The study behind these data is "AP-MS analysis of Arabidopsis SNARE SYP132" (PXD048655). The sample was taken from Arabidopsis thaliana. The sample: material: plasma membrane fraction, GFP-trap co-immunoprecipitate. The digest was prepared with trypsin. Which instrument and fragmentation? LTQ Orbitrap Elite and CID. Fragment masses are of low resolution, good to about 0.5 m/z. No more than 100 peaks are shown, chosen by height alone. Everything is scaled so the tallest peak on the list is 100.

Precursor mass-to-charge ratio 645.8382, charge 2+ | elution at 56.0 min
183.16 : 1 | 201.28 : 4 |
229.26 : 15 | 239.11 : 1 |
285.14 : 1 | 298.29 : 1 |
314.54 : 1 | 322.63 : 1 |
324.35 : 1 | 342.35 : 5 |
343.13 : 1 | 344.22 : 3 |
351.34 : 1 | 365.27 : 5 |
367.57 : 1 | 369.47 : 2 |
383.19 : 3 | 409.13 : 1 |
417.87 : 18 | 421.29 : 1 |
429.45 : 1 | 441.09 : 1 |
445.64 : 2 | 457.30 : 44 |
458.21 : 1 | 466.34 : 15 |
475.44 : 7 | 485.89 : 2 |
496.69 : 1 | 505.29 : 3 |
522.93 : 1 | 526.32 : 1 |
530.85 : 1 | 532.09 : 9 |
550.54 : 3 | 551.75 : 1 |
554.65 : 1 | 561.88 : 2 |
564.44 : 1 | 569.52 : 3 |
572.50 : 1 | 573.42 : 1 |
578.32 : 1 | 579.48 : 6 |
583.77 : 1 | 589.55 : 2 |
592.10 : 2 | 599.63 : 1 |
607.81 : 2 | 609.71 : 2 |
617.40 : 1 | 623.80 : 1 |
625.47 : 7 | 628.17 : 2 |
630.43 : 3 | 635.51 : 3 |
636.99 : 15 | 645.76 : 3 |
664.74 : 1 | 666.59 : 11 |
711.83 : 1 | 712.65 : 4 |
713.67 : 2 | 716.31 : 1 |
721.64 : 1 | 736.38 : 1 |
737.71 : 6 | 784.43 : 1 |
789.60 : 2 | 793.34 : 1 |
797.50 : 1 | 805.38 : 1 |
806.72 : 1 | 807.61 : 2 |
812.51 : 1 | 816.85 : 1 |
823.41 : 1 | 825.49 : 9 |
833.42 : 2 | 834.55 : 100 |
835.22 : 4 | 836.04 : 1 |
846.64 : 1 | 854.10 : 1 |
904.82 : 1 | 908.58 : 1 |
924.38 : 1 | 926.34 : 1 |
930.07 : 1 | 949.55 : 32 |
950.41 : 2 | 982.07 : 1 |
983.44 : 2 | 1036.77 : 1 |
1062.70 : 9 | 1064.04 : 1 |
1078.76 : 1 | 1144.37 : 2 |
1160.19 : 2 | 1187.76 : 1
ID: LDIDPASITW(+3.99)R, high, 90%
Chemical formula: C57H91N15O19 | Monoisotopic mass: 1289.6616 Da | Cleavages seen: 7 of 10 | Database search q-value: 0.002 | Measured neutral mass: 1289.662 Da | Residues whose order the peaks leave open: L1-D2, P5-A6, W10-R11
Explained peaks: a2 at 201.28, b2 at 229.26, b3 at 342.35, y2 at 365.27, y7++ at 417.87, b4 at 457.30, b4 isotope at 458.21, y3 at 466.34, y8++ at 475.44, y9++ at 532.09, y4 at 579.48, b6 at 625.47, precursor-H2O++ at 636.99, y5 at 666.59, b7 at 712.65, b7 isotope at 713.67, b8 at 825.49, y7 at 834.55, y8 at 949.55, y8 isotope at 950.41, y9 at 1062.70